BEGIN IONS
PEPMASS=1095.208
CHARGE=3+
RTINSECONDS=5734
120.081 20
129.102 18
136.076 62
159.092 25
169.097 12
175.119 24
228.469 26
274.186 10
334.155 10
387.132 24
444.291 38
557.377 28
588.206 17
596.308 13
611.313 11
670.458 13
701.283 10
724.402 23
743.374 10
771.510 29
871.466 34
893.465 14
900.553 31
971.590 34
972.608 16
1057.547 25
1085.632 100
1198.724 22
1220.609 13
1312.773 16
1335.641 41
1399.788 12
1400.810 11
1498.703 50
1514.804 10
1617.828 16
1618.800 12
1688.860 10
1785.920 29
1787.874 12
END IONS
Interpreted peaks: y(1) +R (175.119) | y(2) +V (274.186) | y(4) +GL (444.291) | y(5) +I (557.377) | y(6) +I (670.458) | y(7) +T (771.510) | y(8) +E (900.553) | y(9) +A (971.590) | y(10) +N (1085.632) | y(11) +I (1198.724) | y(12) +N (1312.773) | y(13) +S (1399.788) | y(14) +D (1514.804) | y(15) +C (1617.828) | y(16) +A (1688.860) | y(17) +P (1785.920) | y(17) 2+ (893.465) | b(6) (611.313) | b(7) +I (724.402) | b(8) +F (871.466) | b(9) +W (1057.547) | b(10) +Y (1220.609) | b(11) +D (1335.641) | b(12) +Y (1498.703) | b(4)-NH3 2+ (169.097) | int. FW (334.155) | int. PACD (387.132) | int. PACDSN (588.206) | int. PGAQEI (596.308) | imm(F) (120.081) | imm(Y) (136.076) | imm(W) (159.092)
Peptide call: KPGAQEIFWYDYPACDSNINAETIIGLVR, probability 99%
Mods: none | Formula: C149H223N37O45S | Calculated monoisotopic mass: 3282.6019 Da | Cleavages seen: 22 of 28 | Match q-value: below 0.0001 | Protein's organism: Homo sapiens | Order not fixed by the main ion series: K1-E6, G26-L27

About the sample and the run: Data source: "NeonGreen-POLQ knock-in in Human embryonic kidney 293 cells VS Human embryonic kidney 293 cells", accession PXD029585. Origin (species): Homo sapiens. Experimental condition: strain: HEK-293T; material: nuclear extract; extract: mNeonGreen-Trap immunoprecipitation. Peptides were generated by digestion with trypsin. Spectra were acquired by HCD fragmentation; the instrument was Orbitrap Exploris 480.